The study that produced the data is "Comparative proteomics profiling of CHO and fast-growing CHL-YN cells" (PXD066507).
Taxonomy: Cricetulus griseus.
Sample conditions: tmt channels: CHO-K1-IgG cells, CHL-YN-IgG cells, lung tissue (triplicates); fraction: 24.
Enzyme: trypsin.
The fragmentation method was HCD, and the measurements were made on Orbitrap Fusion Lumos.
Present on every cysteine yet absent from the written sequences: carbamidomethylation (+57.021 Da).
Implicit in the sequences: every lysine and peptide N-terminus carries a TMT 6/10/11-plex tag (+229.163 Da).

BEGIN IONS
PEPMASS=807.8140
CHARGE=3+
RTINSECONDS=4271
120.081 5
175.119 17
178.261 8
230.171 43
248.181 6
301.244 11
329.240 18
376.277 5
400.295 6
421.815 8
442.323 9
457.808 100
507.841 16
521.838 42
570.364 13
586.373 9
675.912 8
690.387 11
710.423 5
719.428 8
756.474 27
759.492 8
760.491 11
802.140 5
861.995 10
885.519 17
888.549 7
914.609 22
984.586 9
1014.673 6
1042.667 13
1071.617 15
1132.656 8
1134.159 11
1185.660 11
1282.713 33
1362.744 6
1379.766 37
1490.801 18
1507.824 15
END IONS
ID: VLKDQPPNSVEGLLNALR
Reliability: high, 99%
Modifications: only the fixed ones | Monoisotopic mass: 2420.4157 Da | Explained intensity: 85% | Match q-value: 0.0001 | Neutral mass: 2420.420 Da
Identified fragments: 175.12 [y1], 586.37 [y5], 756.47 [y7], 885.52 [y8], 984.59 [y9], 1071.62 [y10], 1185.66 [y11], 1282.71 [y12], 1379.77 [y13], 690.39 [y13^2], 1507.82 [y14], 329.24 [b1], 442.32 [b2], 400.30 [b3^2], 914.61 [b4], 457.81 [b4^2], 1042.67 [b5], 521.84 [b5^2], 570.36 [b6^2], 675.91 [b8^2], 719.43 [b9^2], 862.00 [b12^2], 1362.74 [y13-17], 1490.80 [y14-17], 710.42 [b9-18^2], 301.24 [a1], 1014.67 [a5], 802.14 [parent-17^3], 230.17 [intact tag]